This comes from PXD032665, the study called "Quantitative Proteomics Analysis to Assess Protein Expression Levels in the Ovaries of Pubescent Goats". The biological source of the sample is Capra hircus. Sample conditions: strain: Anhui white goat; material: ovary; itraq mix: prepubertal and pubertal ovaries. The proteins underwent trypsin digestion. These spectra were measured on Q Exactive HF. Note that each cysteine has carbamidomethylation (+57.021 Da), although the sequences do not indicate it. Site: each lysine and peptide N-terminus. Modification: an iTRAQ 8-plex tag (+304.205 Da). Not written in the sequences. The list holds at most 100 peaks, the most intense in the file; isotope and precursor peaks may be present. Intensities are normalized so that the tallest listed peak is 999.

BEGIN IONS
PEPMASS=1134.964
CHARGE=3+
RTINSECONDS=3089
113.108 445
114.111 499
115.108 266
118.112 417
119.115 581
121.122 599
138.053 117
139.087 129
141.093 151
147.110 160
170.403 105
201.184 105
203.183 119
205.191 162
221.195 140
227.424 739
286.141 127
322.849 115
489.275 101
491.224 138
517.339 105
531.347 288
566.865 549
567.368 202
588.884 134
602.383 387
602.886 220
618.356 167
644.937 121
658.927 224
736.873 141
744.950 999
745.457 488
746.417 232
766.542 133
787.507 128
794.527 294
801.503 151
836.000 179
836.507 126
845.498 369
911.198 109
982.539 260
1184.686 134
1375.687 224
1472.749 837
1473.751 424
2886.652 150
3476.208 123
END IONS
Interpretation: GKPAVAALGDLSELPTYEHVQTALASR
Probability: 0.99
Modifications: only the fixed ones; Intensity explained: 72%; Backbone bonds with an ion: 12 of 26
Interpreted peaks: 618.356 is y6, 746.417 is y7, 982.539 is y9, 1375.687 is y12, 1472.749 is y13, 736.873 is y13++, 794.527 is b2, 531.347 is b5++, 566.865 is b6++, 602.383 is b7++, 658.927 is b8++, 744.950 is b10++, 801.503 is b11++, 836.000 is b12-H2O++, 766.542 is a2, 286.141 is LGD internal, 113.108 is tag reporter, 114.111 is tag reporter, 115.108 is tag reporter, 118.112 is tag reporter, 119.115 is tag reporter, 121.122 is tag reporter, 567.368 is b6++ 13C, 602.886 is b7++ 13C, 745.457 is b10++ 13C, 836.507 is b12-H2O++ 13C, 1473.751 is y13 13C